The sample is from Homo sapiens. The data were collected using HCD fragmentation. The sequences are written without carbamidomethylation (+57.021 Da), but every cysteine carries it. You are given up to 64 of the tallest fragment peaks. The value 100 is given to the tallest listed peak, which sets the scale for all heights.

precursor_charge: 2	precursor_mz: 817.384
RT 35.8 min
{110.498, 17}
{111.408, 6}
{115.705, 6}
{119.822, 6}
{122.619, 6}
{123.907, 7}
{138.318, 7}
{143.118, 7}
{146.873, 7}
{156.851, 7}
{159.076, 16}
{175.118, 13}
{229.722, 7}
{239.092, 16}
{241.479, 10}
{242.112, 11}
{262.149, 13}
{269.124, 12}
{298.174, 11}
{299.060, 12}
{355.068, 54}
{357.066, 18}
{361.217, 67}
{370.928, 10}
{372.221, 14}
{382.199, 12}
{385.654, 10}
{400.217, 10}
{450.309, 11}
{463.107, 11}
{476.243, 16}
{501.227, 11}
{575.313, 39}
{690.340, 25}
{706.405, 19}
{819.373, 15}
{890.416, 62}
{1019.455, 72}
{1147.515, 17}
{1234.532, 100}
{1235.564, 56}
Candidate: TGAGLSQEAEDVDVSR (high, 99%)
Modified residues: none
Chemical formula: C65H108N20O29
Explained intensity: 47%
Explained peaks:
b2 159.08
y1 175.12
y2 262.15
b4-H2O 269.12
y3 361.22
a5 372.22
b5 400.22
y4 476.24
y9-H2O++ 501.23
y5 575.31
y6 690.34
y7 819.37
y8 890.42
y9 1019.46
y10 1147.52